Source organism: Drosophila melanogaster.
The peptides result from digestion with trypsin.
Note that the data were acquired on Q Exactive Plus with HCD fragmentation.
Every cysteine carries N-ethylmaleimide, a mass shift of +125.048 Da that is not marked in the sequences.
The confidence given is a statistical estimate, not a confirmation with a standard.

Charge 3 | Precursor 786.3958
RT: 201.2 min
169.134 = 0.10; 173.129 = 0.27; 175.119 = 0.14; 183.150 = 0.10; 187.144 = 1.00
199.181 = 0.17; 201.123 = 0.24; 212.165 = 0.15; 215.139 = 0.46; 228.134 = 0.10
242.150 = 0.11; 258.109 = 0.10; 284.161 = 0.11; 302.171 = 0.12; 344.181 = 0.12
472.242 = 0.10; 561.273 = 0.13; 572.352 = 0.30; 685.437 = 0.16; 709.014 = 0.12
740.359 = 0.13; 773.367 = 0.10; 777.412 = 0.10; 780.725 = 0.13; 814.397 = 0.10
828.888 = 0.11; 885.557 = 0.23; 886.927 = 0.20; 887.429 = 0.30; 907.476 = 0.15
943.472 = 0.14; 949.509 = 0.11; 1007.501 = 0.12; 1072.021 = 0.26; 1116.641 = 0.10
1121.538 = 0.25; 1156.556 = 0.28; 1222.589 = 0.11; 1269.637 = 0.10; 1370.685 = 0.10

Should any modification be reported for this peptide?
Nope.

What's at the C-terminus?
That is lysine (K).

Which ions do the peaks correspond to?
187.144 -> a2+, 201.123 -> y2-NH3+, 215.139 -> b2+, 228.134 -> int(VQ), 242.150 -> int(QL), 258.109 -> int(EQ), 344.181 -> b3+, 472.242 -> b4+, 561.273 -> y10++, 740.359 -> y7+, 773.367 -> y13++, 780.725 -> parent-NH3+++, 828.888 -> y14-NH3++, 886.927 -> y15++, 887.429 -> y8+, 943.472 -> y16++, 949.509 -> b8+, 1007.501 -> y17++, 1072.021 -> y18++, 1121.538 -> y10+, 1222.589 -> y11+

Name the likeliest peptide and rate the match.
TLEQLVQHWTPHFSFSSNAK
Estimated confidence: confident, 99%
Further peaks fit a co-eluting peptide: SLTIDNLDFLYEK/2 at m/z 785.90, with 302.171 -> b3+, 814.397 -> y6+, 1156.556 -> y9+, 1269.637 -> y10+, 1370.685 -> y11+